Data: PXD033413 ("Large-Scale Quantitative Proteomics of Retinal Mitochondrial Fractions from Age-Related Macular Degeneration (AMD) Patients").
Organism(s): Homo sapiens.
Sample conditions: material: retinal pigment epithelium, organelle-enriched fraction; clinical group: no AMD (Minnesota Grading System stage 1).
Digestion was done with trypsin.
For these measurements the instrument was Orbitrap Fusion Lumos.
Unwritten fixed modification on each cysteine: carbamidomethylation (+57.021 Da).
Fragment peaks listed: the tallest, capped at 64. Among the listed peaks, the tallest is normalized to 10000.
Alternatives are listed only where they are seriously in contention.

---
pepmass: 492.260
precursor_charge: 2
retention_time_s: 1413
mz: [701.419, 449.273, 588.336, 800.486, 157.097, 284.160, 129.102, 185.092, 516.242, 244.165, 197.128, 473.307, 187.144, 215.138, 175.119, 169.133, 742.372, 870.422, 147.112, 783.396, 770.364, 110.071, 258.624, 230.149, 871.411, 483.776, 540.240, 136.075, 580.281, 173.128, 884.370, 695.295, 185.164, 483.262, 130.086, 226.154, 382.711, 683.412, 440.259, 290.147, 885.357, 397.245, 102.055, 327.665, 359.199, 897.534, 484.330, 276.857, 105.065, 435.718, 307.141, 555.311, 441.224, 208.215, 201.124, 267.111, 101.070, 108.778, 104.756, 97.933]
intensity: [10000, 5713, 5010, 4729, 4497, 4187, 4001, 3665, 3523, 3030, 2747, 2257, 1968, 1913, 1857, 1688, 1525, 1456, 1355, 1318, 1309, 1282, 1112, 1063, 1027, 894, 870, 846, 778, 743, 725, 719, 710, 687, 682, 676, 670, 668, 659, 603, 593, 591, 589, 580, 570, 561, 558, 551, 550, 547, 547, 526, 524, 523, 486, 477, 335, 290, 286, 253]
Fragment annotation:
- y1, 175.119
- y2, 290.147
- y4, 516.242
- y4²⁺, 258.624
- y7, 783.396
- y8, 870.422
- y8²⁺, 435.718
- b2, 201.124
- b4, 397.245
- a2, 173.128
- precursor-H2O²⁺, 483.262
- Imm-E, 102.055
Potential peptides:
- ISPVAPEDR [likely, 75%]